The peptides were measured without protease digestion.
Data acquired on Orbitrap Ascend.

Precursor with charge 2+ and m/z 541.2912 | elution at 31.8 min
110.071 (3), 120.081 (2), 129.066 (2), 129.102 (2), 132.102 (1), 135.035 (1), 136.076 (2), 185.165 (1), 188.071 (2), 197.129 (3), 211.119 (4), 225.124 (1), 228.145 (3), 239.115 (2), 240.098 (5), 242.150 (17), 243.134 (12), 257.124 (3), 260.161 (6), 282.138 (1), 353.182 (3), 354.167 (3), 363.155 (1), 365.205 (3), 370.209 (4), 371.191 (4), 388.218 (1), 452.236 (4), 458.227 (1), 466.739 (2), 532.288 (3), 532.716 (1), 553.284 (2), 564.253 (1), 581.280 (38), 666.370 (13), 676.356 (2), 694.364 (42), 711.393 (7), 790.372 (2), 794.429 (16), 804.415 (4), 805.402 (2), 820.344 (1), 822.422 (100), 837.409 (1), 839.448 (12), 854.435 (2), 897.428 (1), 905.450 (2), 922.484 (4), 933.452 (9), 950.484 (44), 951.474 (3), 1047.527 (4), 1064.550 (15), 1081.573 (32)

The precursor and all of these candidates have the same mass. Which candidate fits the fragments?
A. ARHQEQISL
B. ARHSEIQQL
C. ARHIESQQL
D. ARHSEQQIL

ARHSEIQQL, candidate B. The counts of b and y ions that match are 5 for A, 11 for B, 9 for C and 8 for D.

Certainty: 0.99
Matched peaks: [(132.102, "y1"), (260.161, "y2"), (388.218, "y3"), (854.435, "y7"), (228.145, "b2"), (365.205, "b3"), (452.236, "b4"), (581.280, "b5"), (694.364, "b6"), (822.422, "b7"), (950.484, "b8"), (242.150, "y2-H2O"), (243.134, "y2-NH3"), (370.209, "y3-H2O"), (371.191, "y3-NH3"), (837.409, "y7-NH3"), (211.119, "b2-NH3"), (564.253, "b5-NH3"), (282.138, "b5-H2O²⁺"), (676.356, "b6-H2O"), (804.415, "b7-H2O"), (805.402, "b7-NH3"), (933.452, "b8-NH3"), (466.739, "b8-H2O²⁺"), (553.284, "a5"), (666.370, "a6"), (794.429, "a7"), (922.484, "a8"), (532.288, "precursor-H2O²⁺"), (1081.573, "precursor"), (257.124, "QQ internal"), (458.227, "SEIQ internal"), (110.071, "imm(H)")]